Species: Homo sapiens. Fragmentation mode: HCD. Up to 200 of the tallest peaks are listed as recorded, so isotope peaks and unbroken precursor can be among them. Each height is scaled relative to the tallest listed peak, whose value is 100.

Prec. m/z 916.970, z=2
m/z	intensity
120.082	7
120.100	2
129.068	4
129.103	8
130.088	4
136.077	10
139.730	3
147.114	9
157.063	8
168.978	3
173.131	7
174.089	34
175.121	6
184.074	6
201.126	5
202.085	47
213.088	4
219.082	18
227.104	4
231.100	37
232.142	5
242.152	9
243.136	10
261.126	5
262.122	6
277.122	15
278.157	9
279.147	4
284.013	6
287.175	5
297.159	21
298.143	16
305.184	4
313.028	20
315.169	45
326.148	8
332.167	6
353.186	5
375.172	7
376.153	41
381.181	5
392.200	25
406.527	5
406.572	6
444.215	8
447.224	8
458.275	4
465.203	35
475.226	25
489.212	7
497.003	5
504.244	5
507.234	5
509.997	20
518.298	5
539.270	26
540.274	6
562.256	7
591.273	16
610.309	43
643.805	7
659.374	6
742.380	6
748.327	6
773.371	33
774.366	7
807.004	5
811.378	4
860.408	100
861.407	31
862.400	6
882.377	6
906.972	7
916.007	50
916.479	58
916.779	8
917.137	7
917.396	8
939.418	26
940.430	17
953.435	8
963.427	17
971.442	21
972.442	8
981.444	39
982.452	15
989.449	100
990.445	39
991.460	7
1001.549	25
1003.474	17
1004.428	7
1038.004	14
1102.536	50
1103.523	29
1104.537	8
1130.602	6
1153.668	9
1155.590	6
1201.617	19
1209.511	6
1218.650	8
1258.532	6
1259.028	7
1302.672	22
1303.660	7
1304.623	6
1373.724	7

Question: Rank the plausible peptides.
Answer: KVSSKNSLESYAFNMK
Probability: 99%

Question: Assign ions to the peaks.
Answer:
147.114  y1 +K
278.157  y2 +M
392.200  y3 +N
539.270  y4 +F
610.309  y5 +A
773.371  y6 +Y
860.408  y7 +S
989.449  y8 +E
1102.536  y9 +L
129.103  y1-H2O
130.088  y1-NH3
261.126  y2-NH3
375.172  y3-NH3
971.442  y8-H2O
297.159  NSL-H2O internal
315.169  NSL internal
444.215  NSLE internal
120.082  imm F
136.077  imm Y
540.274  y4 isotope
861.407  y7 isotope
972.442  y8-H2O isotope
990.445  y8 isotope

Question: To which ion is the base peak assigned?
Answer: m/z 989.449 is labelled y8, which refers to the last 8 residues (ESYAFNMK), charge 1+.

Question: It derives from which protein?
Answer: Heat shock cognate 71 kDa protein (HSPA8, P11142), residues 535 to 550.